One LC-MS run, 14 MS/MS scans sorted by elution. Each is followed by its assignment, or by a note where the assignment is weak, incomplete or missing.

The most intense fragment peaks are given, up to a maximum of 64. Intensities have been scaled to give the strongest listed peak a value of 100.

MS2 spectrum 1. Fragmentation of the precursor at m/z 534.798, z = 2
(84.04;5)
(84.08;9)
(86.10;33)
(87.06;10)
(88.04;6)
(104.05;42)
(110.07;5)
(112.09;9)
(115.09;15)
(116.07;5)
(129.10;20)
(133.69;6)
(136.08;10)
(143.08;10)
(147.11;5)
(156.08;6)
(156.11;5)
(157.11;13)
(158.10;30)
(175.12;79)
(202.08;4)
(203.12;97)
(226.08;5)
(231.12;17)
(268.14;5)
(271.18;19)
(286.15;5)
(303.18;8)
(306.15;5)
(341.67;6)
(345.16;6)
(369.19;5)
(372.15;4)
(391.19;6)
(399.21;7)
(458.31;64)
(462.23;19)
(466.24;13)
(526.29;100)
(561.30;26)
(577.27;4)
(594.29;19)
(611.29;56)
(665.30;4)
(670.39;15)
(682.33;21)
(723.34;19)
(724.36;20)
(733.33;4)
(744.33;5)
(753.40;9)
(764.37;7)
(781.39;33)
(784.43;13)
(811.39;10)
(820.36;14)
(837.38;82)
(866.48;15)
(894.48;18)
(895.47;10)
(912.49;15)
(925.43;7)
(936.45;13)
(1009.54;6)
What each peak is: y(1)+ +R = 175.12, y(4)+ +AVI = 458.31, y(6)+ +PD = 670.39, y(7)+ +N = 784.43, y(8)+ +Q = 912.49, b(3)+ +RQN = 399.21, b(5)+ +PD = 611.29, b(5)++ = 306.15, b(6)+ +A = 682.33, b(6)++ = 341.67, b(7)+ +V = 781.39, b(8)+ +I = 894.48, y(1)-H2O+ = 157.11, y(2)-NH3+ = 271.18, b(2)-NH3+ = 268.14, b(6)-NH3+ = 665.30, b(7)-NH3+ = 764.37, a(7)+ = 753.40, a(8)+ = 866.48, precursor-NH3++ = 526.29, imm. Q-NH3 = 84.04, imm. L/I = 86.10, imm. N = 87.06, imm. D = 88.04, imm. R-NH3 = 112.09
Putative peptide: RQNPDAVIR
Reliability: confident, 99%
Alternatives: none found
Likely co-fragmented peptide: MVNEQYQR, 2+, precursor 534.25. Ions: b(2)+ = 231.12, y(2)+ = 303.18, b(3)+ = 345.16, y(3)+ = 466.24, y(5)+ = 723.34, y(6)+ = 837.38, y(7)+ = 936.45

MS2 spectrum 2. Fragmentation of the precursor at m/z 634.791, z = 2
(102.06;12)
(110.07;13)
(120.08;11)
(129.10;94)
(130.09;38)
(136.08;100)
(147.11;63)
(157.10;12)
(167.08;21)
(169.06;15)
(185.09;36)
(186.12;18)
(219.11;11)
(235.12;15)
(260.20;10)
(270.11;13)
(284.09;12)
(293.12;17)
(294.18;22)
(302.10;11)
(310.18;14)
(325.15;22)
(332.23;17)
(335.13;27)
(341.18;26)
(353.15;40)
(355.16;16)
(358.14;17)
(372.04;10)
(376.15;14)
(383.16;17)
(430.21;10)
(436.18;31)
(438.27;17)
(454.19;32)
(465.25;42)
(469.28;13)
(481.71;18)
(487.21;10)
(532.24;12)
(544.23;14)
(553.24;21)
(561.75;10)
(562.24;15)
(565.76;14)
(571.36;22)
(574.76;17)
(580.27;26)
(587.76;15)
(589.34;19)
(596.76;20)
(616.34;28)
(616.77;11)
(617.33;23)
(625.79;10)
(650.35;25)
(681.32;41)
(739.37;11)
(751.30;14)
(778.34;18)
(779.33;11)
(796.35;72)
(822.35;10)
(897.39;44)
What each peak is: y(2)+ +KY = 310.18, y(3)+ +K = 438.27, y(5)+ +PD = 650.35, b(3)+ +(pyro)-QTY = 376.15, b(3)-H2O+ = 358.14, a(2)+ = 185.09, precursor-H2O++ = 625.79, imm. E = 102.06, imm. Y = 136.08
Putative peptide: (pyro)-QTYENPDKKY
Reliability: fairly confident, 90%
Alternatives: none found

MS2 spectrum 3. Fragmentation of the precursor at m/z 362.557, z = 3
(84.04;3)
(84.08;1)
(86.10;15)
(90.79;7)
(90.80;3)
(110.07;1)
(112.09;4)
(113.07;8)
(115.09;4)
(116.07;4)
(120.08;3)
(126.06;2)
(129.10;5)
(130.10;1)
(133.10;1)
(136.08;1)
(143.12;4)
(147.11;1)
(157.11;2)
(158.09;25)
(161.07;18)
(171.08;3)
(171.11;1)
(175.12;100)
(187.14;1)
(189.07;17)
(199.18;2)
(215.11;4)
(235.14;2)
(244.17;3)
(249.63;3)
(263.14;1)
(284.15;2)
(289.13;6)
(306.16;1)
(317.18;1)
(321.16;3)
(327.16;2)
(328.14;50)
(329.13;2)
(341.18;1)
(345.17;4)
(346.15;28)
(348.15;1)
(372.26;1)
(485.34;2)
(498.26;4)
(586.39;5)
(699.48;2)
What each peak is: y(1)+ +K = 147.11, y(2)+ +P = 244.17, y(3)+ +K = 372.26, y(4)+ +I = 485.34, y(5)+ +T = 586.39, y(6)+ +I = 699.48, y(1)-H2O+ = 129.10, imm. E-H2O = 84.04, imm. K-NH3 = 84.08, imm. L/I = 86.10
Putative peptide: ESGIITIKPK
Reliability: fairly confident, 90%
Alternatives: none found

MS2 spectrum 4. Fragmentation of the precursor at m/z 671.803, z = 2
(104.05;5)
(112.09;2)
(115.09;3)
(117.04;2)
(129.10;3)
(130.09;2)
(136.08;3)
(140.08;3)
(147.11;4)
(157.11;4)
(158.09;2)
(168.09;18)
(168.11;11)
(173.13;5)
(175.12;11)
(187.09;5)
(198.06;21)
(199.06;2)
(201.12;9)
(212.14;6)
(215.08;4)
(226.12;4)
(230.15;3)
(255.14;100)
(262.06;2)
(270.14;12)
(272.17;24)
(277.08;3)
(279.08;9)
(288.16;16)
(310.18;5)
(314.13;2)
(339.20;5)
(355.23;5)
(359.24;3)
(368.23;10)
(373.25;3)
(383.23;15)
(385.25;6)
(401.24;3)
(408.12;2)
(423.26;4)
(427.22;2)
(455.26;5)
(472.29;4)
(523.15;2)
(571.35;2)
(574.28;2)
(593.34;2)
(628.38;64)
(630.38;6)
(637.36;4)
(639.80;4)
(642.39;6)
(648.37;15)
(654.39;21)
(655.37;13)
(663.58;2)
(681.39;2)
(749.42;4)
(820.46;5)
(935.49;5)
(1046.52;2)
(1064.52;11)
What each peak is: y(1)+ +K = 147.11, y(2)+ +Y = 310.18, y(3)+ +L = 423.26, y(5)+ +PQ = 648.37, y(6)+ +T = 749.42, y(7)+ +A = 820.46, y(8)+ +D = 935.49, y(9)+ +E = 1064.52, b(2)+ +MM(ox) = 279.08, b(3)+ +E = 408.12, b(4)+ +D = 523.15, y(1)-H2O+ = 129.10, y(1)-NH3+ = 130.09, y(9)-H2O+ = 1046.52, b(2)-CH4SO+ = 215.08, precursor-CH4SO++ = 639.80, imm. M = 104.05, imm. Y = 136.08
Putative peptide: MM(ox)EDATPQLYK
Reliability: tentative, 50%
Alternatives: M(ox)MEDATPQLYK [doubtful, 35%]
Too few site-determining ions to place the modification firmly.

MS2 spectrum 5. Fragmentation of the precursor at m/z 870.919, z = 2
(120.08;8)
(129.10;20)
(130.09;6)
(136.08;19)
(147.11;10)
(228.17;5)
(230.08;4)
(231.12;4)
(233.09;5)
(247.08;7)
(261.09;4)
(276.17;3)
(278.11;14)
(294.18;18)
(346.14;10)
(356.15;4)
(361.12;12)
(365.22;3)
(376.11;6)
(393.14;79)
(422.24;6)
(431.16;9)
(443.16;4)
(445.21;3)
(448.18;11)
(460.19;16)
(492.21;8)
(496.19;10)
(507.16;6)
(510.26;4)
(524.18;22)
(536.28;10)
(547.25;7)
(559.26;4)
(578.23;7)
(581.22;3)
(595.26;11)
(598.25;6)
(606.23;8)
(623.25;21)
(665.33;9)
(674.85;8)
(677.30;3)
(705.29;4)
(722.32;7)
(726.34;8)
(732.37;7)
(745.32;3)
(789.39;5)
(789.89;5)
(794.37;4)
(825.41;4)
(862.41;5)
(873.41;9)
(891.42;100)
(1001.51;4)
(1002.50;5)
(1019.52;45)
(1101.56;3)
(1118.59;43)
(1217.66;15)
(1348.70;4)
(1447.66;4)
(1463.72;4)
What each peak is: y(1)+ +K = 147.11, y(2)+ +F = 294.18, y(3)+ +A = 365.22, y(4)+ +G = 422.24, y(5)+ +N = 536.28, y(6)+ +E = 665.33, y(7)+ +E = 794.37, y(8)+ +P = 891.42, y(9)+ +K = 1019.52, y(9)++ = 510.26, y(10)+ +V = 1118.59, y(11)+ +V = 1217.66, y(12)+ +M = 1348.70, y(12)++ = 674.85, y(13)+ +D = 1463.72, y(13)++ = 732.37, y(14)++ +N = 789.39, b(2)+ +YN = 278.11, b(3)+ +D = 393.14, b(4)+ +M = 524.18, b(5)+ +V = 623.25, b(6)+ +V = 722.32, b(13)+ = 1447.66, y(1)-H2O+ = 129.10, y(1)-NH3+ = 130.09, y(2)-H2O+ = 276.17, y(8)-H2O+ = 873.41, y(9)-H2O+ = 1001.51, y(9)-NH3+ = 1002.50, y(10)-NH3+ = 1101.56, b(2)-NH3+ = 261.09, b(3)-NH3+ = 376.11, b(4)-NH3+ = 507.16, b(5)-NH3+ = 606.23, b(6)-NH3+ = 705.29, a(4)+ = 496.19, a(5)+ = 595.26, precursor-NH3++ = 862.41, internal VK = 228.17, internal ND = 230.08, internal MV = 231.12, internal DM = 247.08, internal DMV = 346.14, internal PEE = 356.15, internal NDM = 361.12, internal DMVV = 445.21, internal NDMV = 460.19, internal PEENGA = 598.25, imm. F = 120.08, imm. Y = 136.08, y(14)++ 13C = 789.89
Putative peptide: YNDMVVKPEENGAFK
Reliability: confident, 99%
Alternatives: none found

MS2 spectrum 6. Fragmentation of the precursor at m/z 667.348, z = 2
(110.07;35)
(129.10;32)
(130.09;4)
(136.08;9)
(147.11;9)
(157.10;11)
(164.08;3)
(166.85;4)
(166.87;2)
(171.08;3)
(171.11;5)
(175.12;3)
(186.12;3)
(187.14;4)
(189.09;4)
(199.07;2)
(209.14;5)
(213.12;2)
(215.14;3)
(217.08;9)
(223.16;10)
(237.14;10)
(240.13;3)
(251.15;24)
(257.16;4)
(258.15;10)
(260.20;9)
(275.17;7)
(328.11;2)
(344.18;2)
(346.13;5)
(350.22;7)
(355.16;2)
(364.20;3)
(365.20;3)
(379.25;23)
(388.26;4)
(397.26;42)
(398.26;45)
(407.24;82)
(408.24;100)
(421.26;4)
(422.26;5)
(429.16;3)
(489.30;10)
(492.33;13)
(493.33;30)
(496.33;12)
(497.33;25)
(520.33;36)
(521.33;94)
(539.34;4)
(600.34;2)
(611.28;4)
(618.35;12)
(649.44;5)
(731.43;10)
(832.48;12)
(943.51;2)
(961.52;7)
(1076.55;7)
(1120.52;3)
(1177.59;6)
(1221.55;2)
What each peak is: y(1)+ +K = 147.11, y(2)+ +Q = 275.17, y(3)+ +I = 388.26, y(4)+ +T = 489.30, y(5)+ +E = 618.35, y(6)+ +I = 731.43, y(7)+ +T = 832.48, y(8)+ +E = 961.52, y(9)+ +D = 1076.55, y(10)+ +T = 1177.59, b(2)+ +GV = 157.10, b(3)+ +T = 258.15, y(1)-NH3+ = 130.09, y(2)-H2O+ = 257.16, y(5)-H2O+ = 600.34, y(8)-H2O+ = 943.51, b(3)-H2O+ = 240.13, b(4)-H2O+ = 355.16, a(2)+ = 129.10
Putative peptide: GVTDETIETIQK
Reliability: confident, 99%
Alternatives: none found

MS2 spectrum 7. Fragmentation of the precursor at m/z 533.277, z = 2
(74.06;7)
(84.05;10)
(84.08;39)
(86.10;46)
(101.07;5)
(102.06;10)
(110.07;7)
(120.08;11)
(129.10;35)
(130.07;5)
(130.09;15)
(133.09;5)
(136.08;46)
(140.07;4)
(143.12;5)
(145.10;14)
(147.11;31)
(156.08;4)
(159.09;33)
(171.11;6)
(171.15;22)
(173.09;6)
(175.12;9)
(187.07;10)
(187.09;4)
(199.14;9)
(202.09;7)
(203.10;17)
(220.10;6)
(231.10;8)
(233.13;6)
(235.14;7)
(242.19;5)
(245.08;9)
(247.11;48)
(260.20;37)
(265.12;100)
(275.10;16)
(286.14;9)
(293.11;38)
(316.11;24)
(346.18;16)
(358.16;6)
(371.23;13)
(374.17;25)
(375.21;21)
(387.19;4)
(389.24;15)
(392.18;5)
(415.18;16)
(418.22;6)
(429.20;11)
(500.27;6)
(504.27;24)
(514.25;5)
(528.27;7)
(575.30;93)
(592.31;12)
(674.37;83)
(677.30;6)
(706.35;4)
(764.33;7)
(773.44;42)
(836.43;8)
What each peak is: y(1)+ +K = 147.11, y(2)+ +L = 260.20, y(3)+ +E = 389.24, y(4)+ +D = 504.27, y(5)+ +A = 575.30, y(6)+ +V = 674.37, y(7)+ +V = 773.44, b(2)+ +EY = 293.11, b(3)+ +V = 392.18, y(1)-H2O+ = 129.10, y(1)-NH3+ = 130.09, y(2)-H2O+ = 242.19, y(3)-H2O+ = 371.23, b(2)-H2O+ = 275.10, b(3)-H2O+ = 374.17, a(1)+ = 102.06, a(2)+ = 265.12, internal VA-CO = 143.12, internal VA = 171.11, internal VV-CO = 171.15, internal AD = 187.07, internal VV = 199.14, internal DE = 245.08, internal VAD = 286.14, internal ADE = 316.11, internal DEL = 358.16, internal VADE = 415.18, internal ADEL = 429.20, imm. E-H2O = 84.05, imm. K-NH3 = 84.08, imm. L/I = 86.10, imm. Y = 136.08
Putative peptide: EYVVADELK
Reliability: confident, 99%
Alternatives: none found

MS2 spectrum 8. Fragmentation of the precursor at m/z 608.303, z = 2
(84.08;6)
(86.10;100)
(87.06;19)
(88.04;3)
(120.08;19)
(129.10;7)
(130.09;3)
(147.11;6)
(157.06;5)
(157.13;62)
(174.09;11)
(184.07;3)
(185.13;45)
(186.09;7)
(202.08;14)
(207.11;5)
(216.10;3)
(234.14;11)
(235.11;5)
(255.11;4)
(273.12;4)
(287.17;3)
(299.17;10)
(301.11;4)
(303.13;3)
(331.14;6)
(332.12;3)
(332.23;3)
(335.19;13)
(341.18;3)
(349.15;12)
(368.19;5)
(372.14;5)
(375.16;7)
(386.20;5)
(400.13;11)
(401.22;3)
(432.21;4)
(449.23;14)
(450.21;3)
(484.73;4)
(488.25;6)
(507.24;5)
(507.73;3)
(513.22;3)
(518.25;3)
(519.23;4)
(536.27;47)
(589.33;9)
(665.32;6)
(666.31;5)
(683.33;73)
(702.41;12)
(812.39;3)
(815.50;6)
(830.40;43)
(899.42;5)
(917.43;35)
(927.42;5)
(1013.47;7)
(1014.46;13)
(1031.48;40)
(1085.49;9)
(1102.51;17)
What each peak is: y(1)+ +K = 147.11, y(2)+ +S = 234.14, y(3)+ +T = 335.19, y(4)+ +N = 449.23, y(5)+ +S = 536.27, y(6)+ +F = 683.33, y(7)+ +F = 830.40, y(8)+ +S = 917.43, y(9)+ +N = 1031.48, y(10)+ +A = 1102.51, b(2)+ +LA = 185.13, b(3)+ +N = 299.17, b(4)+ +S = 386.20, y(1)-H2O+ = 129.10, y(1)-NH3+ = 130.09, y(4)-NH3+ = 432.21, y(6)-H2O+ = 665.32, y(6)-NH3+ = 666.31, y(7)-H2O+ = 812.39, y(8)-H2O+ = 899.42, y(9)-H2O+ = 1013.47, y(9)-NH3+ = 1014.46, y(9)-H2O++ = 507.24, y(9)-NH3++ = 507.73, y(10)-NH3+ = 1085.49, b(4)-H2O+ = 368.19, a(2)+ = 157.13, internal NS-CO = 174.09, internal NS-H2O = 184.07, internal AN = 186.09, internal NS = 202.08, internal SF-CO = 207.11, internal NT = 216.10, internal SF = 235.11, internal ANS-H2O = 255.11, internal ANS = 273.12, internal SNT = 303.13, internal NSF-H2O = 331.14, internal NSF = 349.15, imm. K-NH3 = 84.08, imm. L/I = 86.10, imm. N = 87.06, imm. F = 120.08
Putative peptide: LANSFFSNTSK
Reliability: confident, 99%
Alternatives: none found

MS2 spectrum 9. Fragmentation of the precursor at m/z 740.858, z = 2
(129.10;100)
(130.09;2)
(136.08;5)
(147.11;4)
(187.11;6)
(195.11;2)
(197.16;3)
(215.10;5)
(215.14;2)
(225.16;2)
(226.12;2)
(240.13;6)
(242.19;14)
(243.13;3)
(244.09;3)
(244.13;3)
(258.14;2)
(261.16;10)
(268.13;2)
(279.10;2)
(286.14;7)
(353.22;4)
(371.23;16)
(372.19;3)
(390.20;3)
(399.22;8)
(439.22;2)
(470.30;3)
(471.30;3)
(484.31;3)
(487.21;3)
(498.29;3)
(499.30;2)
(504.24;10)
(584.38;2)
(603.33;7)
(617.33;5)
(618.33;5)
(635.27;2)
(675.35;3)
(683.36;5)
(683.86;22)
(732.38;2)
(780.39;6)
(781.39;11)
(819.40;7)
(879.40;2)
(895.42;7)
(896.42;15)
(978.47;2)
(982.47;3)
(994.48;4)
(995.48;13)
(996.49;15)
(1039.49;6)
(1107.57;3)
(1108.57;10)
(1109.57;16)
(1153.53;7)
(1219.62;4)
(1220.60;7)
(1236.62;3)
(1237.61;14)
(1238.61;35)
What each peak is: y(5)+ = 603.33, y(6)+ +E = 732.38, y(7)+ +S = 819.40, y(8)+ +Y = 982.47, y(9)+ +G = 1039.49, y(10)+ +N = 1153.53, b(2)+ +DV = 215.10, a(2)+ = 187.11, imm. Y = 136.08
Putative peptide: DVINGYSEPMSIR
Reliability: fairly confident, 90%
Alternatives: none found
Likely co-fragmented peptide: IKELVDYLNENK, 2+, precursor 739.40. Ions: y(1)+ = 147.11, b(2)+ = 242.19, y(2)+ = 261.16, b(3)+ = 371.23, y(3)+ = 390.20, b(4)+ = 484.31, y(4)+ = 504.24, y(5)+ = 617.33, y(6)+ = 780.39, y(7)+ = 895.42, y(8)+ = 994.48, y(9)+ = 1107.57, y(10)+ = 1236.62

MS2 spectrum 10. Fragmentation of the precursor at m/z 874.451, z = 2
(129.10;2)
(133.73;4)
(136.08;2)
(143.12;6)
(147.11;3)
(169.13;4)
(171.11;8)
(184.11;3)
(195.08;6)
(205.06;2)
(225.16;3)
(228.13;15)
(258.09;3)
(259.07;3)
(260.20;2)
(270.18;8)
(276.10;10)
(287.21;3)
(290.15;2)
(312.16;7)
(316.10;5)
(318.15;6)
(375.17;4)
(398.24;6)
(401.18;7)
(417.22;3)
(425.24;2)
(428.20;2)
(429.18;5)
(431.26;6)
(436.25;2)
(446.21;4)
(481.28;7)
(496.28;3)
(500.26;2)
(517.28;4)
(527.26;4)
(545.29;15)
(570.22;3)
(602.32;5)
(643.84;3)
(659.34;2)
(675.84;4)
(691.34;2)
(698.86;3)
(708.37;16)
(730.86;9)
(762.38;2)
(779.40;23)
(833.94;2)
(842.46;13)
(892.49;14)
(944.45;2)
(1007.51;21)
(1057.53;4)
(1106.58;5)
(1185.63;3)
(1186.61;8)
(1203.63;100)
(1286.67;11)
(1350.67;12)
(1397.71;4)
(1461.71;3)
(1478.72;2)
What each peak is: y(1)+ +K = 147.11, y(2)+ +L = 260.20, y(4)+ +GN = 431.26, y(6)+ +YN = 708.37, y(7)+ +A = 779.40, y(8)+ +I = 892.49, y(9)+ +D = 1007.51, y(10)+ +V = 1106.58, y(11)+ +P = 1203.63, y(11)++ = 602.32, y(12)+ +M(ox) = 1350.67, y(12)++ = 675.84, y(13)+ +Q = 1478.72, b(2)+ +GL = 171.11, b(3)+ +V = 270.18, b(4)+ +Q = 398.24, y(1)-H2O+ = 129.10, y(6)-NH3+ = 691.34, y(7)-NH3+ = 762.38, y(11)-H2O+ = 1185.63, y(11)-NH3+ = 1186.61, y(12)-CH4SO+ = 1286.67, y(12)-CH4SO++ = 643.84, y(13)-NH3+ = 1461.71, y(13)-H2O++ = 730.86, b(5)-CH4SO+ = 481.28, b(5)-H2O+ = 527.26, a(2)+ = 143.12, precursor-CH4SO++ = 842.46, internal VQ = 228.13, internal QM(ox) = 276.10, internal PVD = 312.16, internal VQM(ox) = 375.17, internal PVDI = 425.24, internal PVDIA = 496.28, internal PVDIAY = 659.34, imm. Y = 136.08
Putative peptide: GLVQM(ox)PVDIAYNGNLK
Reliability: confident, 99%
Alternatives: none found

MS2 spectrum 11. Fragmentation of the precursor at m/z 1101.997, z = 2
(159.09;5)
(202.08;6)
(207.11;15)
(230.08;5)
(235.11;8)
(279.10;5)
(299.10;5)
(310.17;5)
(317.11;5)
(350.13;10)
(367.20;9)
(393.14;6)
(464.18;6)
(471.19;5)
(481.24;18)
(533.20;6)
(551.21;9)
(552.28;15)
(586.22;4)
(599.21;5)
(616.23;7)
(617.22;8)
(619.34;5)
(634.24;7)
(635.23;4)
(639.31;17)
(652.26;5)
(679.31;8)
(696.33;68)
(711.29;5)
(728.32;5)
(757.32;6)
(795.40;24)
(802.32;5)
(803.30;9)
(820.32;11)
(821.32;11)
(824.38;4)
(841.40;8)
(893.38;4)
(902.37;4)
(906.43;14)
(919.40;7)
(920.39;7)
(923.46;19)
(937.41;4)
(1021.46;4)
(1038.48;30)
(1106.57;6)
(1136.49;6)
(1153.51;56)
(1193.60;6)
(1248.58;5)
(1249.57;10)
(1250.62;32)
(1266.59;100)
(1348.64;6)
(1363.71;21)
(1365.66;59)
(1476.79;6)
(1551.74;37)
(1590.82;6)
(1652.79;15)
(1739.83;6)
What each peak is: y(2)+ +YK = 310.17, y(3)+ +G = 367.20, y(4)+ +N = 481.24, y(5)+ +A = 552.28, y(6)+ +S = 639.31, y(7)+ +G = 696.33, y(8)+ +V = 795.40, y(9)+ +Q = 923.46, y(10)+ +D = 1038.48, y(11)+ +D = 1153.51, y(12)+ +L = 1266.59, y(13)+ +V = 1365.66, y(14)+ +W = 1551.74, y(15)+ +T = 1652.79, y(16)+ +S = 1739.83, b(2)+ +AY = 235.11, b(3)+ +D = 350.13, b(4)+ +N = 464.18, b(5)+ +S = 551.21, b(6)+ +T = 652.26, b(8)+ +WV = 937.41, y(7)-NH3+ = 679.31, y(9)-NH3+ = 906.43, y(10)-NH3+ = 1021.46, y(11)-NH3+ = 1136.49, y(12)-H2O+ = 1248.58, y(12)-NH3+ = 1249.57, y(13)-NH3+ = 1348.64, b(5)-H2O+ = 533.20, b(6)-H2O+ = 634.24, b(6)-NH3+ = 635.23, b(7)-H2O+ = 820.32, b(7)-NH3+ = 821.32, b(8)-H2O+ = 919.40, b(8)-NH3+ = 920.39, a(2)+ = 207.11, internal NS = 202.08, internal DN = 230.08, internal YD = 279.10, internal DNS-H2O = 299.10, internal DNS = 317.11, internal YDN = 393.14, imm. W = 159.09
Putative peptide: AYDNSTWVLDDQVGSANGYK
Reliability: confident, 99%
Alternatives: none found
Likely co-fragmented peptide: ANEADLNIIGSGSTEINGSITK, 2+, precursor 1102.55. Ions: y(6)+ = 619.34, b(7)+ = 728.32, b(8)+ = 841.40, y(11)+ = 1106.57, y(12)+ = 1193.60, y(13)+ = 1250.62, y(14)+ = 1363.71, y(15)+ = 1476.79, y(16)+ = 1590.82

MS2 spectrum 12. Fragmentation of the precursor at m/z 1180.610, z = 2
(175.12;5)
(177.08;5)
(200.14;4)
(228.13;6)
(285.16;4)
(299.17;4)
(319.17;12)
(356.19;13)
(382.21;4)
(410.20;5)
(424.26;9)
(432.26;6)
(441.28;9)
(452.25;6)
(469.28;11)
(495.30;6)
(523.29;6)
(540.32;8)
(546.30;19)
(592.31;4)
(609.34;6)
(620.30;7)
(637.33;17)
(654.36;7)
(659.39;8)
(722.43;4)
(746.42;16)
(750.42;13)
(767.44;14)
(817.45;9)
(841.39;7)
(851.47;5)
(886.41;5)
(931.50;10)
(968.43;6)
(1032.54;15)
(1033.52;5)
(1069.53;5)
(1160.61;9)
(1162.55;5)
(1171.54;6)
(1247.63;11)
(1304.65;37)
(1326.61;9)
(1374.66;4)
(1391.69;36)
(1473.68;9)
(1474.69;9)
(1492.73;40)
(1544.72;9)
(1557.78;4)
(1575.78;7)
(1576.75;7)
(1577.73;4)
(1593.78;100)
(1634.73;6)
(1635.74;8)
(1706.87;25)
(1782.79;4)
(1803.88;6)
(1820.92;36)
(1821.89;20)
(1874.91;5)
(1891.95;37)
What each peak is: y(1)+ +R = 175.12, y(3)+ +GS = 319.17, y(4)+ +L = 432.26, y(5)+ +N = 546.30, y(6)+ +I = 659.39, y(7)+ +S = 746.42, y(8)+ +A = 817.45, y(9)+ +N = 931.50, y(10)+ +T = 1032.54, y(11)+ +Q = 1160.61, y(12)+ +S = 1247.63, y(13)+ +G = 1304.65, y(14)+ +S = 1391.69, y(15)+ +T = 1492.73, y(16)+ +T = 1593.78, y(17)+ +I = 1706.87, y(18)+ +N = 1820.92, y(19)+ +A = 1891.95, b(4)+ = 356.19, b(5)+ +I = 469.28, b(6)+ +A = 540.32, b(7)+ +N = 654.36, b(8)+ +I = 767.44, y(14)-NH3+ = 1374.66, y(16)-H2O+ = 1575.78, y(16)-NH3+ = 1576.75, y(18)-NH3+ = 1803.88, y(19)-NH3+ = 1874.91, b(5)-NH3+ = 452.25, b(6)-NH3+ = 523.29, b(7)-NH3+ = 637.33, b(8)-NH3+ = 750.42, a(5)+ = 441.28, internal LN-CO = 200.14, internal LN = 228.13, internal GLN = 285.16, internal NIA = 299.17
Putative peptide: AGLNIANITTSGSQTNASINLGSR
Reliability: confident, 99%
Alternatives: none found

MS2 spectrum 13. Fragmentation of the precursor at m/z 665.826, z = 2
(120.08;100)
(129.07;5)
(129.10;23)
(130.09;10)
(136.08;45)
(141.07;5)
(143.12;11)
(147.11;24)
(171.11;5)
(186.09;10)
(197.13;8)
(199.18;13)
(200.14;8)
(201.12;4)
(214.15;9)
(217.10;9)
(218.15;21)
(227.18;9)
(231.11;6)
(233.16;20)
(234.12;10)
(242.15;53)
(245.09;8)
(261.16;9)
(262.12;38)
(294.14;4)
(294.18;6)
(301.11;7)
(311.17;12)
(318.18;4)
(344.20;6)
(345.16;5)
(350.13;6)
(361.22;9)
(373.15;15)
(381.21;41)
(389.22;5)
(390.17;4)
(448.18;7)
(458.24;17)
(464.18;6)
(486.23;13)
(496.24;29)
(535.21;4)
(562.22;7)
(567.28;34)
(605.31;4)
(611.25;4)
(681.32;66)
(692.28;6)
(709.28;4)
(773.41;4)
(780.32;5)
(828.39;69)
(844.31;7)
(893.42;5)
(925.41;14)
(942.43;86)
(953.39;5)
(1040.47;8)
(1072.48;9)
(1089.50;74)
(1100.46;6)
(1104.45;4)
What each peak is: y(1)+ +K = 147.11, y(2)+ +A = 218.15, y(3)+ +Y = 381.21, y(4)+ +D = 496.24, y(5)+ +A = 567.28, y(6)+ +N = 681.32, y(7)+ +F = 828.39, y(8)+ +N = 942.43, y(9)+ +F = 1089.50, b(2)+ +AG = 129.07, b(3)+ +I = 242.15, b(4)+ +F = 389.22, y(1)-H2O+ = 129.10, y(1)-NH3+ = 130.09, y(2)-H2O+ = 200.14, y(2)-NH3+ = 201.12, y(8)-NH3+ = 925.41, y(9)-NH3+ = 1072.48, b(5)-NH3+ = 486.23, a(3)+ = 214.15, a(4)+ = 361.22, internal GI-CO = 143.12, internal GI = 171.11, internal NA = 186.09, internal IF-CO = 233.16, internal FN-CO = 234.12, internal IF = 261.16, internal FN = 262.12, internal NAD = 301.11, internal GIF = 318.18, internal ADY = 350.13, internal FNAD = 448.18, internal NADY = 464.18, imm. F = 120.08, imm. Y = 136.08
Putative peptide: AGIFNFNADYAK
Reliability: confident, 99%
Alternatives: none found

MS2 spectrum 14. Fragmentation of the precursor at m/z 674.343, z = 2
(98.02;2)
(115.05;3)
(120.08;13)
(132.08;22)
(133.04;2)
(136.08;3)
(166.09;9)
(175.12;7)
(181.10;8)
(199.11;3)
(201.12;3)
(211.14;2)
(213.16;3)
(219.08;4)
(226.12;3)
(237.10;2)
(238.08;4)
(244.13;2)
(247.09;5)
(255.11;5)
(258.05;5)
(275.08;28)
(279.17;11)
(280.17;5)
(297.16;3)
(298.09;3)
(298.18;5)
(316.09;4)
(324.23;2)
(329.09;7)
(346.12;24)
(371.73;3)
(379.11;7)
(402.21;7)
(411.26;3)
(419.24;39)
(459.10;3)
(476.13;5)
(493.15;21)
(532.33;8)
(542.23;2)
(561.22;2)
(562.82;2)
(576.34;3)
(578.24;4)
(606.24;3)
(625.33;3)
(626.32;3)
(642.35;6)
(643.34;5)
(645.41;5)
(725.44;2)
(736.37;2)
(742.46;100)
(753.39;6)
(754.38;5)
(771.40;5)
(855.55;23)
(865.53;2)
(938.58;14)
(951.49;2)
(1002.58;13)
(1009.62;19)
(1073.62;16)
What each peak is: y(1)+ +R = 175.12, y(3)+ +PF = 419.24, y(4)+ +L = 532.33, y(5)+ +L = 645.41, y(6)+ +P = 742.46, y(6)++ = 371.73, y(7)+ +L = 855.55, y(8)+ +M(ox) = 1002.58, y(9)+ +A = 1073.62, b(2)+ +NC(cam) = 275.08, b(3)+ +A = 346.12, b(4)+ +M(ox) = 493.15, b(5)+ +L = 606.24, y(3)-NH3+ = 402.21, y(6)-NH3+ = 725.44, y(8)-CH4SO+ = 938.58, y(9)-CH4SO+ = 1009.62, b(2)-NH3+ = 258.05, b(3)-NH3+ = 329.09, b(4)-NH3+ = 476.13, a(2)+ = 247.09, a(5)+ = 578.24, precursor-CH4SO++ = 642.35, internal LP = 211.14, internal AM(ox) = 219.08, internal LPL = 324.23, internal C(cam)AM(ox) = 379.11, imm. F = 120.08, imm. C(cam) = 133.04
Putative peptide: NC(cam)AM(ox)LPLLPFR
Reliability: fairly confident, 90%
Alternatives: none found

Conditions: The sample under study is from Segatella baroniae B14. Experimental condition: strain: B14; material: cells; medium: M2-B. Digestion: trypsin. Acquisition: HCD on Q Exactive HF.